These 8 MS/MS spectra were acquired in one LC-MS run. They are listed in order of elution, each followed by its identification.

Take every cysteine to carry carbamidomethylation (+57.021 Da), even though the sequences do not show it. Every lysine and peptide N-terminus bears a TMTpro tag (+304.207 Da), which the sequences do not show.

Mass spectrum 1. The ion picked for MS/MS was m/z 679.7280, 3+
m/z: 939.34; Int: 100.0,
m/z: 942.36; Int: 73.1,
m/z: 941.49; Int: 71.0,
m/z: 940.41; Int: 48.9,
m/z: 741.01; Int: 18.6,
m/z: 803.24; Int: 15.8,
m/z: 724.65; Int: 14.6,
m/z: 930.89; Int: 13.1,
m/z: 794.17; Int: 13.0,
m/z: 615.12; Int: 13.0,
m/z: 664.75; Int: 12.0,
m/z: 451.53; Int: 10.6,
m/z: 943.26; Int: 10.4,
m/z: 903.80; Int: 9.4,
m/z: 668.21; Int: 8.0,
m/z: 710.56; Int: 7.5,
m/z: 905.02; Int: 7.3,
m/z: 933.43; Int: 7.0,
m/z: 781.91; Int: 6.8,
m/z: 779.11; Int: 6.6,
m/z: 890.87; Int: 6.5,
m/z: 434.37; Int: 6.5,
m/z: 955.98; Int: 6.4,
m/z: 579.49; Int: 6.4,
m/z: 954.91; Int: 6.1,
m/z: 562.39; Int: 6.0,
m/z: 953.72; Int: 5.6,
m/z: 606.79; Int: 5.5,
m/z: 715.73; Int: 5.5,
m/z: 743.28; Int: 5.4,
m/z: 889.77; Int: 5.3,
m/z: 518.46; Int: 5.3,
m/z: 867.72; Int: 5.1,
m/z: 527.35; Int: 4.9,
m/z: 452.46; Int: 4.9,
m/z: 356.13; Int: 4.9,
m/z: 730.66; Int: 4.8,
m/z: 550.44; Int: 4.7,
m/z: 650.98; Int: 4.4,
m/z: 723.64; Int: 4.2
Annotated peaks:
- 451.53: y1 +K
- 579.49: y2 +Q
- 710.56: y3 +M
- 550.44: b7^2
- 615.12: b8^2 +E
- 664.75: b9^2 +V
- 794.17: b11^2 +MQ
Interpretation: EGLRPLEEVMQK 90%

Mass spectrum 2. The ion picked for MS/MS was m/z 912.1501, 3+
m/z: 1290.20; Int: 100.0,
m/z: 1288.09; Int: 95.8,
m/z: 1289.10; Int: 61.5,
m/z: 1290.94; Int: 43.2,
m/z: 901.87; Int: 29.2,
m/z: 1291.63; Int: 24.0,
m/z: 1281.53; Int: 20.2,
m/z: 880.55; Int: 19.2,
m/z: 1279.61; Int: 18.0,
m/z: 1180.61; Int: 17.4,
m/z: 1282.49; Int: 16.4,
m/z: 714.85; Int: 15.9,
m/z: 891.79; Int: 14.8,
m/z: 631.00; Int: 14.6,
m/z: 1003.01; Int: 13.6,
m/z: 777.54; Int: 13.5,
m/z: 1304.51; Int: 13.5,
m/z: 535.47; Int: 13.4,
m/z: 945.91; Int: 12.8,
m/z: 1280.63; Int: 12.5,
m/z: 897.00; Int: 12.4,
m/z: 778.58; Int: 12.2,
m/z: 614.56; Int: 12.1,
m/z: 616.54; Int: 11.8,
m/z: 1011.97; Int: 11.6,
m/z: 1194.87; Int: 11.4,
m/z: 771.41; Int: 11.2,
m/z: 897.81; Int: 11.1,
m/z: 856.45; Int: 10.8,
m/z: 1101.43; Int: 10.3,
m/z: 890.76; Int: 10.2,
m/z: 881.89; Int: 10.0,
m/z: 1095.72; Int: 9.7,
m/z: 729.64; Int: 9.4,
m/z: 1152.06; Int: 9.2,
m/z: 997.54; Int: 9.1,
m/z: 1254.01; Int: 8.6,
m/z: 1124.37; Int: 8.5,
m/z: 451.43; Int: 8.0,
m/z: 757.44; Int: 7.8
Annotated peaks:
- 535.47: y4
- 714.85: b10^2
- 771.41: b11^2 +I
- 856.45: b13^2 +GI
Interpretation: ALIERPSQNNIGIQTMECSLR 90%

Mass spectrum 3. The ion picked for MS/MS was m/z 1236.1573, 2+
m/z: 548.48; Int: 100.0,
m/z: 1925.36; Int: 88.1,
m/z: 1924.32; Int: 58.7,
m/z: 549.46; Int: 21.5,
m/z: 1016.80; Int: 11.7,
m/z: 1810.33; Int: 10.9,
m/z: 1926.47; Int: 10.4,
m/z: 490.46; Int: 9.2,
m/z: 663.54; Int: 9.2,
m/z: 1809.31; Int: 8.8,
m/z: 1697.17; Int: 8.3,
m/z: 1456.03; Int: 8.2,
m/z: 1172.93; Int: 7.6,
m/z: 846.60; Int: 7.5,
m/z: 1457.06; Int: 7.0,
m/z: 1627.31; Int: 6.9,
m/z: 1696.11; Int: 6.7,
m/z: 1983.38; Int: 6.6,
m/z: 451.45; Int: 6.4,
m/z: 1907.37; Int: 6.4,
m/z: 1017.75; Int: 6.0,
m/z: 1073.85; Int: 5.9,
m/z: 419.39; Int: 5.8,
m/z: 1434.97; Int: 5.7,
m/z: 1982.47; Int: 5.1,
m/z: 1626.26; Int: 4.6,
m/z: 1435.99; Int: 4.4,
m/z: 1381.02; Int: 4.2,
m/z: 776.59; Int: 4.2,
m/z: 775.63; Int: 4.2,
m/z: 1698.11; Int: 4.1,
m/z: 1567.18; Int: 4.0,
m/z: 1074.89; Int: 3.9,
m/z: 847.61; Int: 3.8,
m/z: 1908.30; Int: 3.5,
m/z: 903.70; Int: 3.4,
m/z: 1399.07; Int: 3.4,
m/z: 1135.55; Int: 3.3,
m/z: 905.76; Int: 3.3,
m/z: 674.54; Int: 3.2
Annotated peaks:
- 451.45: y1 +K
- 548.48: y2 +P
- 663.54: y3 +D
- 776.59: y4 +I
- 905.76: y5 +E
- 1399.07: y9
- 1456.03: y10 +G
- 1626.26: y12 +GL
- 1697.17: y13 +A
- 1982.47: y16 +PST
- 419.39: b1 +N
- 490.46: b2 +A
- 674.54: b4 +PS
- 775.63: b5 +T
- 846.60: b6 +A
- 903.70: b7 +G
- 1016.80: b8 +L
- 1567.18: b13
- 1696.11: b14 +E
- 1809.31: b15 +I
- 1924.32: b16 +D
- 549.46: y2 isotope
- 847.61: b6 isotope
- 1017.75: b8 isotope
- 1457.06: y10 isotope
- 1698.11: y13 isotope
- 1810.33: b15 isotope
- 1983.38: y16 isotope
Interpretation: NAPSTAGLGYGSWEIDPK 99%

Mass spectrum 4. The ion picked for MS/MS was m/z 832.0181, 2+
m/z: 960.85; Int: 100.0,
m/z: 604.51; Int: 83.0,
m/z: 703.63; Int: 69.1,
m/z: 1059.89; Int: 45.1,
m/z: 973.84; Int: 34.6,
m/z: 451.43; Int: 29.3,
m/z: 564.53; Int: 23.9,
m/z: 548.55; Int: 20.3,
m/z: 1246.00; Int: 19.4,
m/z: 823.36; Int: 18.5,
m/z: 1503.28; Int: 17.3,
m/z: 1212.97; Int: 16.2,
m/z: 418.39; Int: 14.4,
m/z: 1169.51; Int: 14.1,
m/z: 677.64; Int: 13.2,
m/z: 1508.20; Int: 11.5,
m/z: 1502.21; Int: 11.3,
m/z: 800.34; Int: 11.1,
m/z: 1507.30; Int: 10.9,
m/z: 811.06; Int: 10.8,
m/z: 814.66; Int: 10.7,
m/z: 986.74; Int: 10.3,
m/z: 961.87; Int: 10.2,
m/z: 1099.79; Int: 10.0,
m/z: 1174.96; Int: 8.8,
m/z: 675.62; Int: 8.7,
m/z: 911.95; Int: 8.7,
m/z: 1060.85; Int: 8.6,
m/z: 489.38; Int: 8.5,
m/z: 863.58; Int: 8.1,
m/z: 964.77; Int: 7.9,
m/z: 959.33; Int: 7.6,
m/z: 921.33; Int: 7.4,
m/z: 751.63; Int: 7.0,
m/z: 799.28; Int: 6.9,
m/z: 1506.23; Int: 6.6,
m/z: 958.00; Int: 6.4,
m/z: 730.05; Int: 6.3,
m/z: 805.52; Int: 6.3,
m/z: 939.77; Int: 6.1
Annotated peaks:
- 451.43: y1 +K
- 564.53: y2 +L
- 677.64: y3 +I
- 863.58: y5 +GE
- 960.85: y6 +P
- 1059.89: y7 +V
- 1174.96: y8 +D
- 1246.00: y9 +A
- 418.39: b1 +L
- 489.38: b2 +A
- 604.51: b3 +D
- 703.63: b4 +V
- 986.74: b7 +PGE
- 1099.79: b8 +I
- 1212.97: b9 +L
- 675.62: a4
- 823.36: precursor-H2O^2
- 961.87: y6 isotope
- 1060.85: y7 isotope
Interpretation: LADVPGEILK 99%

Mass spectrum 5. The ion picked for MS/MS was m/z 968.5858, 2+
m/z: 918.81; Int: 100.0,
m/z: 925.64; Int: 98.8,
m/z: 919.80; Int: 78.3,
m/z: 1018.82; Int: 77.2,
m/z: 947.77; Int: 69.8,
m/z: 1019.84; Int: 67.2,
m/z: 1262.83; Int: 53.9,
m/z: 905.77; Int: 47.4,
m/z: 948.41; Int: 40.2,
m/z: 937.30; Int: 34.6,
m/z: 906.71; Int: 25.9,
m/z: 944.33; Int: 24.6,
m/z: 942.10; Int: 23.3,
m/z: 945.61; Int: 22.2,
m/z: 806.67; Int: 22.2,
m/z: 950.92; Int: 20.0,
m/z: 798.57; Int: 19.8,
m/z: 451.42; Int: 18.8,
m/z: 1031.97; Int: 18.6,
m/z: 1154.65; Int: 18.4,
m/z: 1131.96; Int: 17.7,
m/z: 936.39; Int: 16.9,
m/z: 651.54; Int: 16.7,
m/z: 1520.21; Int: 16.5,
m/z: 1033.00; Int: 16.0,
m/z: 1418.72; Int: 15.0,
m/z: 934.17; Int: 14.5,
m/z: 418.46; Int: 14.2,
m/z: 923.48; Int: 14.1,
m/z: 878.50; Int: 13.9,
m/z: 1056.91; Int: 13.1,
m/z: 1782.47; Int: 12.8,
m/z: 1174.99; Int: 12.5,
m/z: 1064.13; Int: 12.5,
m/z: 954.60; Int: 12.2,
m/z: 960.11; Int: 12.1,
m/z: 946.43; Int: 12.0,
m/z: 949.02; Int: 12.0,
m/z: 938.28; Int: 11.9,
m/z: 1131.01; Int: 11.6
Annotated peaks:
- 451.42: y1 +K
- 806.67: y4 +NLQ
- 1018.82: y6 +VI
- 918.81: b5
Interpretation: ELELEVINLQK 90%

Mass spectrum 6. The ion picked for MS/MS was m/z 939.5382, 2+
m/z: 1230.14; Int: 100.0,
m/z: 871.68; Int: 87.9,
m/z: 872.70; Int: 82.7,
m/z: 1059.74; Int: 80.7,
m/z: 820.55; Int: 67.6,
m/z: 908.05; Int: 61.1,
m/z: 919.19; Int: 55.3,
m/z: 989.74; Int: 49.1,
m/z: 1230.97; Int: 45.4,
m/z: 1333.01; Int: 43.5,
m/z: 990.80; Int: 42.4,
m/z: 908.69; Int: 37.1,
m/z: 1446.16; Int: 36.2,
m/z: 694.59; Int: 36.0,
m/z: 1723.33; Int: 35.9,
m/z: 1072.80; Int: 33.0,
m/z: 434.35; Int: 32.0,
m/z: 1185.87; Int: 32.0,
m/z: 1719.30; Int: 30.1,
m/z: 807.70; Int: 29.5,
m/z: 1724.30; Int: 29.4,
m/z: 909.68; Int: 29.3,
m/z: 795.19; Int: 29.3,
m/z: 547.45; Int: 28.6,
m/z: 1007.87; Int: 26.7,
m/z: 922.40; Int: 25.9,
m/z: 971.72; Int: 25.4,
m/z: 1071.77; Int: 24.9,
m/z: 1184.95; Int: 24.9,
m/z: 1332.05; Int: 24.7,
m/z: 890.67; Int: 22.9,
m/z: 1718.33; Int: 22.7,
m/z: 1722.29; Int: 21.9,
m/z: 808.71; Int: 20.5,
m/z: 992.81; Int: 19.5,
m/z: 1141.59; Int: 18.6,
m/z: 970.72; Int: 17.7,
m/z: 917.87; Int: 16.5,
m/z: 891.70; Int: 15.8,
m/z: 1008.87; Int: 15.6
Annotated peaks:
- 871.68: y9
- 970.72: y10 +V
- 1071.77: y11 +T
- 1184.95: y12 +L
- 1332.05: y13 +F
- 434.35: b1 +E
- 547.45: b2 +I
- 694.59: b3 +F
- 807.70: b4 +L
- 908.69: b5 +T
- 1007.87: b6 +V
- 890.67: b5-H2O
- 989.74: b6-H2O
- 1185.87: b8-H2O
- 891.70: b5-H2O isotope
- 1008.87: b6 isotope
Interpretation: EIFLTVPVGGGESLR 90%

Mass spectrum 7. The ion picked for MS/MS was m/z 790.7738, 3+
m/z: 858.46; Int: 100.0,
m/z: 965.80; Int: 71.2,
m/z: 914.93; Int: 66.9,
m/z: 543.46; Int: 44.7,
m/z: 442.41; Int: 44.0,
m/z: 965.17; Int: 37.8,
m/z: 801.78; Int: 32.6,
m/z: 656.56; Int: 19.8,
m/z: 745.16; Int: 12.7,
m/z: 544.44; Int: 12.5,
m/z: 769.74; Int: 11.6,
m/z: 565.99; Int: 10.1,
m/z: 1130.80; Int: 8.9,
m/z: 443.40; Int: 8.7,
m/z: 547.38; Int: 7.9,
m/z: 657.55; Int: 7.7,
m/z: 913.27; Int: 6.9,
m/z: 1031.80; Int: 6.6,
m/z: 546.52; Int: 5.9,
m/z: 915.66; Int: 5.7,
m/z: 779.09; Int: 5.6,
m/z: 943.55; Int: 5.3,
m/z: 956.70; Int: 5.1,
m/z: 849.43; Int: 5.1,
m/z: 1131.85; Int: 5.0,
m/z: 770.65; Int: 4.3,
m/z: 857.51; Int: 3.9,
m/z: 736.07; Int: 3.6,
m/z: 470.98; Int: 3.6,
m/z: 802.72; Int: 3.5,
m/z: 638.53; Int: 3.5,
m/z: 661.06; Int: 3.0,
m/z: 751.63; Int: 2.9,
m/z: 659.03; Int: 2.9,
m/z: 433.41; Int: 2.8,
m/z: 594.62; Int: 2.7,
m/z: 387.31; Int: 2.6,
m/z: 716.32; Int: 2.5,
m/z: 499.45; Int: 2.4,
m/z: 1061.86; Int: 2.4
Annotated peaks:
- 442.41: y4
- 543.46: y5 +T
- 656.56: y6 +L
- 769.74: y7 +I
- 913.27: y17^2
- 433.41: b1 +Q
- 546.52: b2 +L
- 1031.80: b6
- 1130.80: b7 +V
- 565.99: b7^2
- 659.03: b9^2 +GE
- 745.16: b11^2 +DG
- 801.78: b12^2 +L
- 914.93: b14^2 +IL
- 965.17: b15^2 +T
- 638.53: y6-H2O
- 751.63: y7-H2O
- 736.07: b11-H2O^2
- 443.40: y4 isotope
- 544.44: y5 isotope
- 657.55: y6 isotope
- 770.65: y7 isotope
- 1131.85: b7 isotope
Interpretation: QLPDCIVGEDGLILTPLGR 90%

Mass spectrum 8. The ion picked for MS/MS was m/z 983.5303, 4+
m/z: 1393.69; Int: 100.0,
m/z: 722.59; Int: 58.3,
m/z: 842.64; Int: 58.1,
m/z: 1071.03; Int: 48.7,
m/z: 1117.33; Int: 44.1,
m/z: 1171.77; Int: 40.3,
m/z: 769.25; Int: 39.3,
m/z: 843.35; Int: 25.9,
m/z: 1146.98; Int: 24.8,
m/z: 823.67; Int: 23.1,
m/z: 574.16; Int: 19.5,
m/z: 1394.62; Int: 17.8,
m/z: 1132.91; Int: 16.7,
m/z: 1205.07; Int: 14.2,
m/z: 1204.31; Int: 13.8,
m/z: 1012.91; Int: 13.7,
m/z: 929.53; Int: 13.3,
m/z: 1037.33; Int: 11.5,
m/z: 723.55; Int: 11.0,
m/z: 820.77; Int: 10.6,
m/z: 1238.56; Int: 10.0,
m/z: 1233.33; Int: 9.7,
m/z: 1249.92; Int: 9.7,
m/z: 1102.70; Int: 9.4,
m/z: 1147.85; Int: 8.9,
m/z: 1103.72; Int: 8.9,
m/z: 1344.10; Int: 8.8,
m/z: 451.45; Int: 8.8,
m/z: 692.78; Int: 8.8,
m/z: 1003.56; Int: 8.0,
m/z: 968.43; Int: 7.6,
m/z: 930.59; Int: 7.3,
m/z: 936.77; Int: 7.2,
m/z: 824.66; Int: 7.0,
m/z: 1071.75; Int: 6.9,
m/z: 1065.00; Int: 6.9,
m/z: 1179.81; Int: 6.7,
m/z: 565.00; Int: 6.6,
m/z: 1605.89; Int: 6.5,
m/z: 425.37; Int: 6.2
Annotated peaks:
- 451.45: y1 +K
- 722.59: y4 +PSS
- 823.67: y5 +T
- 936.77: y6 +L
- 1146.98: y8 +PL
- 574.16: y8^2
- 769.25: b8^2
- 842.64: b9^2 +F
- 1344.10: b18^2
- 1393.69: b19^2 +V
- 565.00: y8-H2O^2
- 723.55: y4 isotope
- 824.66: y5 isotope
- 1147.85: y8 isotope
Interpretation: TEKVDLELFPSPDMECADVPLLTPSSK 90%

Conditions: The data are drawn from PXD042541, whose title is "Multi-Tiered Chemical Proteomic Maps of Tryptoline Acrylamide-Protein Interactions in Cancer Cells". Sample from Homo sapiens. The study maps protein targets of stereochemically defined, alkyne-tagged tryptoline acrylamide electrophiles (stereoprobes) in human cancer cells. It combines protein-directed and cysteine-directed activity-based protein profiling of compound-treated cells. Each run appears to combine several compound treatments in one multiplexed sample. Sample conditions: strain: Ramos; material: cells. Proteins were proteolysed with trypsin. MS2 fragmentation method: CID. Fragments were measured at unit resolution, so match them within 0.5 m/z.